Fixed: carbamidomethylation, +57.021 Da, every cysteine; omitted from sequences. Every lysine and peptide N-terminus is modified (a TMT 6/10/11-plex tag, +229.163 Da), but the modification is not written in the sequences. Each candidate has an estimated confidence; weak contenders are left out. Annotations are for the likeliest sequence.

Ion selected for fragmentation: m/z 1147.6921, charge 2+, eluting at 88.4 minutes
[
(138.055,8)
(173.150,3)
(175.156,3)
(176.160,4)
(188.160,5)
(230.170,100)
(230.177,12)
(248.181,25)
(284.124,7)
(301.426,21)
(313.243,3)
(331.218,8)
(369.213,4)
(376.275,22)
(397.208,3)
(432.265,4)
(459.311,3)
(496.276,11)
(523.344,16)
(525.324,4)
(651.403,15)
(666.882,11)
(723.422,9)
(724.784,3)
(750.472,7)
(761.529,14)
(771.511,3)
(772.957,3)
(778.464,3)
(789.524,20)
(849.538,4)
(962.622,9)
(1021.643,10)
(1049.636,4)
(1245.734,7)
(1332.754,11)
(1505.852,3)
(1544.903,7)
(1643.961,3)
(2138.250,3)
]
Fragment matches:
| m/z | ion |
|---|---|
| 376.275 | y1 +K |
| 523.344 | y2 +F |
| 651.403 | y3 +Q |
| 750.472 | y4 +V |
| 849.538 | y5 +V |
| 962.622 | y6 +I |
| 1245.734 | y9 +PAD |
| 1505.852 | y11 +PY |
| 331.218 | b1 +T |
| 432.265 | b2 +T |
| 789.524 | b3 +K |
| 1049.636 | b5 +PY |
| 1332.754 | b8 +PAD |
| 666.882 | b8(2+) |
| 723.422 | b9(2+) +I |
| 1544.903 | b10 +V |
| 772.957 | b10(2+) |
| 1643.961 | b11 +V |
| 771.511 | b3-H2O |
| 761.529 | a3 |
| 1021.643 | a5 |
| 284.124 | int. PAD |
| 397.208 | int. PADI |
| 459.311 | int. TK |
| 496.276 | int. PADIV |
| 230.170 | whole tag |
Candidate peptides: {"TTKPYPADIVVQFK": "very strong"}
Molecular formula: C100[13C]12H179N20[15N]3O27 | Monoisotopic mass: 2293.3654 Da | Bond coverage: 10 of 13 | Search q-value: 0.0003 | Protein match: Contactin-1 (Cntn1, P12960) | Protein positions: 236-249

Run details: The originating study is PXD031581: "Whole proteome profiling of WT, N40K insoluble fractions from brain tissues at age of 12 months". The sample comes from Mus musculus. The sample: run type: fraction series; material: hippocampus; time: 12 months of age; extract: RIPA-insoluble fraction (8 M urea, 2% SDS); tmt mix: wild type and N40K transgenic; fraction: 29. Proteolytic enzyme: trypsin. Spectra were acquired by HCD fragmentation; the instrument was Q Exactive HF.